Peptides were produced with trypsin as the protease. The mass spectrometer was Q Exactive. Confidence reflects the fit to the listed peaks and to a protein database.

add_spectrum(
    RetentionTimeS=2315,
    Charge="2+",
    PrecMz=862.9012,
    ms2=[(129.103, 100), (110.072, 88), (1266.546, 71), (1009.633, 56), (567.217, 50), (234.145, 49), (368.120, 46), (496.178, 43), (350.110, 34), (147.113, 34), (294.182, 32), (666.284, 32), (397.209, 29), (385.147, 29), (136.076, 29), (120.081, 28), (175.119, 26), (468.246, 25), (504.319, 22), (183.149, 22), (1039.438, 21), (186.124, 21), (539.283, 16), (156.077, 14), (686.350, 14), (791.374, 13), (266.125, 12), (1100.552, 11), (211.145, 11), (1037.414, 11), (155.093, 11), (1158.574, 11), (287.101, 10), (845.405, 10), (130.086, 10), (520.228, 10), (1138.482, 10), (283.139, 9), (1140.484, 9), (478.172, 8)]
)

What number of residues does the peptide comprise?
A total of 16 residues.

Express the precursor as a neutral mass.
The m/z less the proton mass (1.00728), all multiplied by 2, is 1723.788 Da.

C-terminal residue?
K, that is, lysine.

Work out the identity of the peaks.
110.07: Imm-H; 120.08: Imm-F; 129.10: y1-H2O; 130.09: y1-NH3; 136.08: Imm-Y; 147.11: y1; 234.15: y2; 266.13: int HQ; 350.11: b3-H2O; 368.12: b3; 397.21: y3; 468.25: y4; 478.17: b4-H2O; 496.18: b4; 520.23: b10^2; 539.28: y5; 567.22: b5; 666.28: b6; 686.35: y6; 1039.44: b10; 1158.57: y11

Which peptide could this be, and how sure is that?
DDHQAVSSQAFAAYSK
Match probability: 99%